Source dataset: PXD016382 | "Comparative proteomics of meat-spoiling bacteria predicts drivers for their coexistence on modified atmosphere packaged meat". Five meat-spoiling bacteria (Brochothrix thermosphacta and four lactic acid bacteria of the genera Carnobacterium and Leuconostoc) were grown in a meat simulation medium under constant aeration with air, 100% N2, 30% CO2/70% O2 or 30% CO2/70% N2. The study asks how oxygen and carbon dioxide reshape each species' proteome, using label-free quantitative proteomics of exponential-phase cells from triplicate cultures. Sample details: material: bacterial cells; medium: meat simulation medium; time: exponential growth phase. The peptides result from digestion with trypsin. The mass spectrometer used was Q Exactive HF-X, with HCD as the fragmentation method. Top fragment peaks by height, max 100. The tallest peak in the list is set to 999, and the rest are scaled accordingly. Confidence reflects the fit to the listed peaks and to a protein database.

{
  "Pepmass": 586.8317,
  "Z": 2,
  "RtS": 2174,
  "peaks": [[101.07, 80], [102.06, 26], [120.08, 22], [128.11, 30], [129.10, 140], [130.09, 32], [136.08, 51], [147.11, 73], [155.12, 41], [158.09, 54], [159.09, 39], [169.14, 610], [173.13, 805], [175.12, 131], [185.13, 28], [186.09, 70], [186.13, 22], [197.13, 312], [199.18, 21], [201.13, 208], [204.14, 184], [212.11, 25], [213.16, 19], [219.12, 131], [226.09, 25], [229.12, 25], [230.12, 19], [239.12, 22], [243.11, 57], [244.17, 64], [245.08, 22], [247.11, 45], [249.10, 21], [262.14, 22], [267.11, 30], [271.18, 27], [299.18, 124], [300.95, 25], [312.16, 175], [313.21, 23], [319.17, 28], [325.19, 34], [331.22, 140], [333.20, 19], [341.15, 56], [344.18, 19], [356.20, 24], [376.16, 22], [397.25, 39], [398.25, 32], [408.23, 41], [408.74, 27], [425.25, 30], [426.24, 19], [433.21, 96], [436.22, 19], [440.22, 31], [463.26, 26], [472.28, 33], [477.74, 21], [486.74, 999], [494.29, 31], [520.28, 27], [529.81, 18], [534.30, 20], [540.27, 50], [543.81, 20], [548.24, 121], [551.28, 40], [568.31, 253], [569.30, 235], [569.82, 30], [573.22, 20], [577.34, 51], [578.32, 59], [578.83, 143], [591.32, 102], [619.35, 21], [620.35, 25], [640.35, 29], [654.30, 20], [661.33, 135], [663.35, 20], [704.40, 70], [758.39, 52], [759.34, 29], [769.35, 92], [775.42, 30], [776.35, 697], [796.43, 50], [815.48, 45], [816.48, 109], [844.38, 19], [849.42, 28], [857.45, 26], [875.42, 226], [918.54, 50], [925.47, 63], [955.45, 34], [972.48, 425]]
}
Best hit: NALVSIEDRR
Estimated probability: 0.90
Mods: none; Calculated mass: 1171.6309 Da; Share of listed intensity explained: 9%; Bonds covered: 6 of 9; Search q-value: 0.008; Order not fixed by the main ion series: S5-D8
Fragment ions: 331.22 y2 | 175.12 y1 | 299.18 b3 | 186.09 b2 | 578.32 precursor-NH3++ | 158.09 a2 | 758.39 y6-NH3 | 398.25 b4 | 494.29 y8++ | 775.42 y6 | 271.18 a3 | 857.45 y7-NH3 | 102.06 Imm-E | 313.21 y2-H2O | 529.81 y9++
Probable second peptide in the scan: TVPVDIDNDGK/2 at m/z 586.80, with 147.11 y1 | 201.13 b2 | 204.14 y2 | 319.17 y3 | 397.25 b4 | 433.21 y4 | 548.24 y5 | 661.33 y6 | 776.35 y7 | 875.42 y8 | 972.48 y9